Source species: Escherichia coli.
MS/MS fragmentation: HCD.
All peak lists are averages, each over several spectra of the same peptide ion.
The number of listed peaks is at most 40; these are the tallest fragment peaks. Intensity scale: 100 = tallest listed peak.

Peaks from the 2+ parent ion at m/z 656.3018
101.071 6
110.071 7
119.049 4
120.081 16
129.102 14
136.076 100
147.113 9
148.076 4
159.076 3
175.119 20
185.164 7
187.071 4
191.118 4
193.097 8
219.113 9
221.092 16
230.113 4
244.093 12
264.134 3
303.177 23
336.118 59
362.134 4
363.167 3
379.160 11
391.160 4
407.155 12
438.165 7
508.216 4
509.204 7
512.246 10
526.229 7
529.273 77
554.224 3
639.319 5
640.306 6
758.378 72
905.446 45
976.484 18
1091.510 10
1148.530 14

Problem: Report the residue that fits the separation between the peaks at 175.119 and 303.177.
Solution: Measured gap 128.058 versus residue mass 128.059: a match to glutamine (Q).

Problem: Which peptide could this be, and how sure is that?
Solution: YGDAFTQPEQR (high, 99%)

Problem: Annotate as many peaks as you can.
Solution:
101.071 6 Imm-Q
110.071 7 n/a
119.049 4 n/a
120.081 16 Imm-F
129.102 14 n/a
136.076 100 Imm-Y
147.113 9 n/a
148.076 4 n/a
159.076 3 internal-DA-CO
175.119 20 y1
185.164 7 n/a
187.071 4 internal-DA
191.118 4 internal-AF-CO
193.097 8 a2
219.113 9 internal-AF
221.092 16 b2
230.113 4 internal-TQ
244.093 12 internal-GDA
264.134 3 n/a
303.177 23 y2
336.118 59 b3
362.134 4 n/a
363.167 3 n/a
379.160 11 a4
391.160 4 internal-GDAF
407.155 12 b4
438.165 7 n/a
508.216 4 n/a
509.204 7 n/a
512.246 10 y4-NH3
526.229 7 a5
529.273 77 y4
554.224 3 b5
639.319 5 y5-H2O
640.306 6 y5-NH3
758.378 72 y6
905.446 45 y7
976.484 18 y8
1091.510 10 y9
1148.530 14 y10

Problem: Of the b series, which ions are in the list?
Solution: b2, b3, b4 and b5.

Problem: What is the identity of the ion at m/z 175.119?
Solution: That's y1 at m/z 175.119, in other words the last residue (R), charge 1+.